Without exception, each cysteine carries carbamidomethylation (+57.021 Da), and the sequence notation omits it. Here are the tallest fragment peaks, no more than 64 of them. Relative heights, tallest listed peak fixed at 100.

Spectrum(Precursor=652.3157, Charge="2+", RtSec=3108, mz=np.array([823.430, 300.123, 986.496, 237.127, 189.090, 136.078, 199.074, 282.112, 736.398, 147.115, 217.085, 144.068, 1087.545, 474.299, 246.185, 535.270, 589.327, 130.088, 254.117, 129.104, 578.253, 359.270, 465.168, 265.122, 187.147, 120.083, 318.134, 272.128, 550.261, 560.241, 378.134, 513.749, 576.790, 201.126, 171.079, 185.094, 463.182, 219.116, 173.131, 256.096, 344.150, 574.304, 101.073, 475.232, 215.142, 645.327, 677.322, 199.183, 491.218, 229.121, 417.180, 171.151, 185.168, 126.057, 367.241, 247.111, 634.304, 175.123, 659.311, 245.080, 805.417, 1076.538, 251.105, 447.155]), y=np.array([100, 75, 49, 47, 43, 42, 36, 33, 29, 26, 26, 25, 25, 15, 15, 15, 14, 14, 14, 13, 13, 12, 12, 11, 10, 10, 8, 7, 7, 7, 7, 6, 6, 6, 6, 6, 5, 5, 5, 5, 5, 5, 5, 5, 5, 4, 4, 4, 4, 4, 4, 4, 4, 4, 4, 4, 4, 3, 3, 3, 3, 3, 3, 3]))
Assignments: Imm-F (120.083); y1-18 (129.104); y1-17 (130.088); Imm-Y (136.078); y1 (147.115); a2 (189.090); b2-18 (199.074); internal DL-28 (201.126); b2 (217.085); internal DL (229.121); internal TY-28 (237.127); y2 (246.185); internal TY-18 (247.111); internal YS (251.105); internal TY (265.122); b3-18 (300.123); b3 (318.134); internal DDL (344.150); y3 (359.270); internal FDD (378.134); internal SFDD (465.168); y4 (474.299); internal FDDL (491.218); y9-18^2 (535.270); y5 (589.327); y6 (736.398); y7-18 (805.417); y7 (823.430); y8 (986.496); y9 (1087.545)
Likeliest peptide: DTTYSFDDLVK [very strong]
Formula: C58H86N12O22
Mass error: +14.5 ppm
Share of listed intensity explained: 74%
Bond coverage: 9 of 10
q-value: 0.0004
Observed mass: 1302.617 Da

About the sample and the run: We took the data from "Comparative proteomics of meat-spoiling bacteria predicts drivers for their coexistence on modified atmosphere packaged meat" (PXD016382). Enzymatic digestion was performed using trypsin. For these measurements the instrument was Q Exactive HF-X and fragmentation was done by HCD.